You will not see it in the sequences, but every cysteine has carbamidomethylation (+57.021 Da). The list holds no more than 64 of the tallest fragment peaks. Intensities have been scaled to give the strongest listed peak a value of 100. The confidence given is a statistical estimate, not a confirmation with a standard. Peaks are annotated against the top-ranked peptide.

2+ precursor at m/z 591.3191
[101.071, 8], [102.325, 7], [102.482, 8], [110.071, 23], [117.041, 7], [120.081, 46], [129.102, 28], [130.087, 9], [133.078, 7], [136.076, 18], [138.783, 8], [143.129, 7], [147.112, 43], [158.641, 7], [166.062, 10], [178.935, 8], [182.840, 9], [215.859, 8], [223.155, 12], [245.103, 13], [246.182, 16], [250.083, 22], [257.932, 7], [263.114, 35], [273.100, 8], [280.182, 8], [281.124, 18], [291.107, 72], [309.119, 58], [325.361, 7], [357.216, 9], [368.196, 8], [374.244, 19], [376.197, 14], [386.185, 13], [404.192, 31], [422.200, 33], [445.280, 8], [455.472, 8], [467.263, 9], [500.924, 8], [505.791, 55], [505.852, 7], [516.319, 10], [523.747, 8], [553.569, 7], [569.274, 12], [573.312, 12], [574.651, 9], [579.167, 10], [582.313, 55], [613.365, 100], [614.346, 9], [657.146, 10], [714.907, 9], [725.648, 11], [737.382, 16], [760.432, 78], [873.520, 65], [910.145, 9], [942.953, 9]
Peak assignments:
m/z 101.071: imm(Q)
m/z 110.071: imm(H)
m/z 120.081: imm(F)
m/z 129.102: y1-18
m/z 130.087: y1-17
m/z 147.112: y1
m/z 246.182: y2
m/z 281.124: a2
m/z 291.107: b2-18
m/z 309.119: b2
m/z 357.216: y3-17
m/z 374.244: y3
m/z 404.192: b3-18
m/z 422.200: b3
m/z 445.280: y4
m/z 467.263: internal PAAQV
m/z 505.791: y9^2
m/z 516.319: y5
m/z 569.274: b4
m/z 582.313: p-18^2
m/z 613.365: y6
m/z 760.432: y7
m/z 873.520: y8
Likeliest peptide: [Acetyl]-EHLFPAAQVK (confidence 99%)
Chemical formula: C55H84N14O15 | Theoretical neutral mass: 1180.6241 Da | Precursor mass error: -0.3 ppm | Intensity explained: 67% | Bonds covered: 9 of 9 | Protein match: Short-chain specific acyl-CoA dehydrogenase, mitochondrial (ACADS, P16219) | Residues: 63-72 | Taxon: Homo sapiens

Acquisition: The material is from Homo sapiens. Proteins were digested with trypsin. Fragmentation technique: HCD.